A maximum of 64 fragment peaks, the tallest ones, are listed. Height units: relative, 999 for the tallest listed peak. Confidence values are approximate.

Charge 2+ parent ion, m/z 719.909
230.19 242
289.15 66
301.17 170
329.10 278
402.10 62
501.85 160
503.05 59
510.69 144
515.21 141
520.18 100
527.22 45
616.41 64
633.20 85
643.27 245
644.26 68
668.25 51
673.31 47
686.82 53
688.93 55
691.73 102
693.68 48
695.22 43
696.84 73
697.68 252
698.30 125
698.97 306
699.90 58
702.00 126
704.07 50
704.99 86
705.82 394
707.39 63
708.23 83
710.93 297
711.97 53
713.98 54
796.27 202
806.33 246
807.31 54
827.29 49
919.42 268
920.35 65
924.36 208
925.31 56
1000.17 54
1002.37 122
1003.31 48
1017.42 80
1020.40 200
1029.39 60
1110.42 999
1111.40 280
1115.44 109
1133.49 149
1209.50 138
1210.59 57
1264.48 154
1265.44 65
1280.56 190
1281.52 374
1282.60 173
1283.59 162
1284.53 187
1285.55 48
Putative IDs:
- [TMT6plex]-VWQYITLMR - 99%
PTMs: a TMT 6/10/11-plex tag on the N-terminus | Molecular formula: C65[13C]4H108N15[15N]O15S | Calculated mass: 1437.8005 Da | Bonds covered: 8 of 8 | From protein: Nucleolar GTP-binding protein 2 (GNL2, Q13823) | Residues: 347-355 | Neutral mass: 1437.803 Da
Fragment assignments: 289.15 = y2-NH3 | 301.17 = a1 | 329.10 = b1 | 402.10 = y3-NH3 | 515.21 = b2 | 520.18 = y4 | 633.20 = y5 | 643.27 = b3 | 644.26 = b3 13C | 710.93 = precursor-H2O²⁺ | 796.27 = y6 | 806.33 = b4 | 807.31 = b4 13C | 919.42 = b5 | 920.35 = b5 13C | 924.36 = y7 | 925.31 = y7 13C | 1002.37 = b6-H2O | 1003.31 = b6-H2O 13C | 1020.40 = b6 | 1110.42 = y8 | 1111.40 = y8 13C | 1115.44 = b7-H2O | 1133.49 = b7 | 1264.48 = b8 | 1265.44 = b8 13C

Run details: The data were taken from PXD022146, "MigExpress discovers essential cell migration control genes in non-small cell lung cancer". organism=Homo sapiens. Conditions of this sample: material: cultured cells (cell lysate); medium: RPMI with 10% FBS. Protein cleavage by trypsin. Fragmentation: CID; instrument: Orbitrap Fusion Lumos. Fragment tolerance: 0.5 m/z.